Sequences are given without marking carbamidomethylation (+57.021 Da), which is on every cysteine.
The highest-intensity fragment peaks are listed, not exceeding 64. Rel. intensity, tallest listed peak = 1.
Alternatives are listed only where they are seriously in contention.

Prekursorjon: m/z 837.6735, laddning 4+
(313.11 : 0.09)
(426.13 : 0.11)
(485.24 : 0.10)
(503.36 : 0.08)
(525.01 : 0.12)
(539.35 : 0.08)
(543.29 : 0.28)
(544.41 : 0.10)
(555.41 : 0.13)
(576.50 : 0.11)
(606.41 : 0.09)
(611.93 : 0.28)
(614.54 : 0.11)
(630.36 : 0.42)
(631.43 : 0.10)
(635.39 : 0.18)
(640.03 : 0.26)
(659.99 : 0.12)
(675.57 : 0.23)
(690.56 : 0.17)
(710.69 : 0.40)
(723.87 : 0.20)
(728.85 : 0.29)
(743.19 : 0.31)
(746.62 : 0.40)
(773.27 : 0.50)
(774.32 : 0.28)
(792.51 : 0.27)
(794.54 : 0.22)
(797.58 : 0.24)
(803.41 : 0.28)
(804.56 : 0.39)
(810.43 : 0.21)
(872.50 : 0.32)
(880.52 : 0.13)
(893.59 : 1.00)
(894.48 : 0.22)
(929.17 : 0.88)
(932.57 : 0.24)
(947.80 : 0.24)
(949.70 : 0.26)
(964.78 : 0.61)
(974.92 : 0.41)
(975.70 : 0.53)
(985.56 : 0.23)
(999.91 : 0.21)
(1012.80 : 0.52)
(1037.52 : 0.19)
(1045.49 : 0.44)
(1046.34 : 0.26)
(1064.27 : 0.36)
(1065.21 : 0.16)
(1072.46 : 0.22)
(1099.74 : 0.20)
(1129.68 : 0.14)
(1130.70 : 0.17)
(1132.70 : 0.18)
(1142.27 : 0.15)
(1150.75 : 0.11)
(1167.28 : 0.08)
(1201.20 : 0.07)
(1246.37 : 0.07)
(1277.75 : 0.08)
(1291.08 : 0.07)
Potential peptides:
1) NVVLPTGGDAIIAGAAAAPEEIKADAENGEAGEAR (good)
Modified residues: none
Elemental formula: C141H231N41O53
Monoisotopic mass: 3346.6641 Da
Error: +0.2 ppm
Intensity explained: 44%
Residues the ladder does not order: N1-V2, P5-I11, G14-A15, P19-A26, N28-E30, A31-R35
Explained peaks: 503.36: y5, 803.41: y8, 932.57: y9, 893.59: y17^2, 929.17: y18^2, 964.78: y19^2, 999.91: y20^2, 1064.27: y22^2, 1099.74: y23^2, 974.92: y31^3, 1012.80: y32^3, 1045.49: y33^3, 313.11: b3, 426.13: b4, 1037.52: b11, 1150.75: b12, 746.62: b17^2, 485.24: y5-H2O, 606.41: b6-H2O, 1132.70: b12-H2O, 773.27: b18-H2O^2

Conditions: Sample from Arabidopsis thaliana. Proteolysis: trypsin. Instrument | LTQ Orbitrap Velos. MS2 resolution: low (0.5 m/z tolerance).